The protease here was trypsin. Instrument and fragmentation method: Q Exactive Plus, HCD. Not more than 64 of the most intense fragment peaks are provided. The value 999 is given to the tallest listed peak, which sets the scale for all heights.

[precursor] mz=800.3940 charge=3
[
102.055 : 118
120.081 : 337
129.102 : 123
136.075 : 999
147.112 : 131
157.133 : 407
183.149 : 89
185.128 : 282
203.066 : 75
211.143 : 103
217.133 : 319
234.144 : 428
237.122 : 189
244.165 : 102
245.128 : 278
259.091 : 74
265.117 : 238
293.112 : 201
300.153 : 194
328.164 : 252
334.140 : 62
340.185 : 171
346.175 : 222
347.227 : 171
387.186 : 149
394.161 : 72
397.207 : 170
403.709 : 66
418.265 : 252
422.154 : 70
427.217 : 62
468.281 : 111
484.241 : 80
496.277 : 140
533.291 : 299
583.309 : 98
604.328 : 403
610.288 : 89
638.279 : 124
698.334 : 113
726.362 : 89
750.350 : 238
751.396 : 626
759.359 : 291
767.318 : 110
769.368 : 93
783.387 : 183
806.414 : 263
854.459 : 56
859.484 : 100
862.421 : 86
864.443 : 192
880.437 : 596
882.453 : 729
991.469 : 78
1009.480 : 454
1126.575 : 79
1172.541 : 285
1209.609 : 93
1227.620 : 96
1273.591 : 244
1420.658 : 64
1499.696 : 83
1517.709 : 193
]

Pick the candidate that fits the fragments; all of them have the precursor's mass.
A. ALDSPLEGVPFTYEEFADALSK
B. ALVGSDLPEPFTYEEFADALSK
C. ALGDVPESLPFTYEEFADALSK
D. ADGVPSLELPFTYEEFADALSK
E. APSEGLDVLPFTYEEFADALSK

ALDSPLEGVPFTYEEFADALSK, candidate A. The number of matched b and y ions is 23 for A, 18 for B, 19 for C, 18 for D and 18 for E.

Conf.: 0.99
What each peak is:
- 136.075: Y immonium
- 882.453: b9
- 751.396: y7
- 880.437: y8
- 1009.480: y9
- 234.144: y2
- 157.133: a2
- 604.328: y6
- 120.081: F immonium
- 217.133: internal-PF-CO
- 533.291: y5
- 759.359: y13++
- 1172.541: y10
- 185.128: b2
- 245.128: internal-PF
- 328.164: internal-PFT-H2O
- 418.265: y4
- 1273.591: y11
- 750.350: y13-H2O++
- 265.117: internal-TY
- 346.175: internal-PFT
- 293.112: internal-YE
- 300.153: b3
- 1517.709: y13
- 864.443: b9-H2O
- 237.122: internal-TY-CO
- 783.387: b8
- 340.185: internal-PLE
- 347.227: y3
- 397.207: internal-PLEG
- 387.186: b4
- 496.277: internal-PLEGV
- 147.112: y1
- 638.279: internal-PFTYE
- 129.102: y1-H2O
- 102.055: E immonium
- 767.318: internal-PFTYEE
- 211.143: internal-PL
- 1227.620: b12
- 1209.609: b12-H2O
- 183.149: internal-PL-CO
- 726.362: b7
- 862.421: y8-H2O
- 1499.696: y13-H2O
- 484.241: b5
- 1126.575: b11
- 991.469: y9-H2O
- 203.066: internal-DS
- 259.091: internal-EE
- 394.161: internal-TYE
- 422.154: internal-YEE
- 1420.658: y12
- 427.217: internal-SPLE
- 334.140: internal-FAD
- 854.459: a9